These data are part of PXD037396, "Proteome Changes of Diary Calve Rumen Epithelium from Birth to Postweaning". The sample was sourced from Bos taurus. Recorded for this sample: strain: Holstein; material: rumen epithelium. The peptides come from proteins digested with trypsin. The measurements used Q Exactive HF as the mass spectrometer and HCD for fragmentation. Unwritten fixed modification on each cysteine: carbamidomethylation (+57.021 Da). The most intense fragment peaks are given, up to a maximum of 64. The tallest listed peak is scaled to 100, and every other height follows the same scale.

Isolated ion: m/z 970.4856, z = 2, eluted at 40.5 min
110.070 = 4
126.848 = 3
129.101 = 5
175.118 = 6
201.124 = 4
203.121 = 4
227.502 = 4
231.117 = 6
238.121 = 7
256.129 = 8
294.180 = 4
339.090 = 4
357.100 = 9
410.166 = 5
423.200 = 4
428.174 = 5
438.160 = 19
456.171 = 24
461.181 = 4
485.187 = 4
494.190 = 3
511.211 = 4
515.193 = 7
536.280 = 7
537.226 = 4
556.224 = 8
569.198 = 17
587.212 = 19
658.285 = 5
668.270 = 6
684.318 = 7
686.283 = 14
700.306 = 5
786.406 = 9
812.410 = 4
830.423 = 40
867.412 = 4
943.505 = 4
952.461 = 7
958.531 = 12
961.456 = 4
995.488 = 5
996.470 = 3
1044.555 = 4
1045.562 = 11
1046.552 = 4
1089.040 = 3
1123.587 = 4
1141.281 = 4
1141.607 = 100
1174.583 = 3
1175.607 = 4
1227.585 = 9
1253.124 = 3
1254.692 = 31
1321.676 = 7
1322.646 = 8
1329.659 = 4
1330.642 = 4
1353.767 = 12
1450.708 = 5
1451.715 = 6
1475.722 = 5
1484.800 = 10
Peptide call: N[Ammonia-loss]GDSVMVLPTIPEEEAKK
Assignment confidence: very weak
Not ruled out: nothing close
Measured neutral mass: 1938.957 Da
Explained peaks: 830.423 (y7); 943.505 (y8); 1044.555 (y9); 1141.607 (y10); 1254.692 (y11); 1353.767 (y12); 1484.800 (y13); 357.100 (b4); 456.171 (b5); 587.212 (b6); 686.283 (b7); 129.101 (y1-H2O); 812.410 (y7-H2O); 1123.587 (y10-H2O); 339.090 (b4-H2O); 438.160 (b5-H2O); 569.198 (b6-H2O); 668.270 (b7-H2O); 428.174 (a5); 658.285 (a7); 203.121 (int(VM-CO)); 231.117 (int(VM)); 485.187 (int(PEEE)); 556.224 (int(PEEEA)); 684.318 (int(PEEEAK))